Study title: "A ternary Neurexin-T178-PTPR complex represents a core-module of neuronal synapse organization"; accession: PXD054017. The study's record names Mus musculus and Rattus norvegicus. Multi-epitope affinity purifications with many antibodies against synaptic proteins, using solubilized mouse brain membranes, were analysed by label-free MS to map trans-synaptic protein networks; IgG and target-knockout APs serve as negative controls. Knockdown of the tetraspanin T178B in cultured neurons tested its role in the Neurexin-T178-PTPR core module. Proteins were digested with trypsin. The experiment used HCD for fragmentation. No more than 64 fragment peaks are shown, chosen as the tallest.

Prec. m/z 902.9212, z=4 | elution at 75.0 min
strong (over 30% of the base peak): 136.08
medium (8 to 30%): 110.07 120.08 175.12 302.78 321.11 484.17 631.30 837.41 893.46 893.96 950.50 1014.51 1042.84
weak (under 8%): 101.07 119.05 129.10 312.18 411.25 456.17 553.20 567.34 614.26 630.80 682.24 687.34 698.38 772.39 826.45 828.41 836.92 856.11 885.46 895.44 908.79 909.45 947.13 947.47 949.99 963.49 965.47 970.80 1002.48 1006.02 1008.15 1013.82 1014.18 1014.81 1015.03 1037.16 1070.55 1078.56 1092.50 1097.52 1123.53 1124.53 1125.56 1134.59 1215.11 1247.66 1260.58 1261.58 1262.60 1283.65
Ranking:
* [Formyl]-EYYSEADASHC[Carbamidomethyl]IQQILEAVLHC[Carbamidomethyl]HQMGVVHR [0.85]
PTMs: formylation on the N-terminus, carbamidomethylation on C11 and carbamidomethylation on C22 | Elemental formula: C154H234N46O49S3 | Calculated mass: 3607.6395 Da | Cleavages seen: 17 of 29 | Residues the ladder does not order: E1-Y2, S4-C11, I12-Q14, A18-V19, G26-V27
Annotated peaks: immonium Y 136.08, y15^2 M+1 893.96, b2 321.11, y1 175.12, y15^2 893.46, b3 484.17, immonium H 110.07, y10^2 M+1 631.30, y13^2 772.39, y10^2 630.80, y8 963.49, y11^2 687.34, y9 1123.53, y9 M+1 1124.53, b4-H2O 553.20, y14^2 836.92, y5 567.34, y10 1260.58, immonium Q 101.07, y3 411.25, y14-NH3^2 828.41, a3 456.17, y7 826.45, y2 312.18, b5-H2O 682.24, y6 698.38, y19^2 1134.59, y16^2 949.99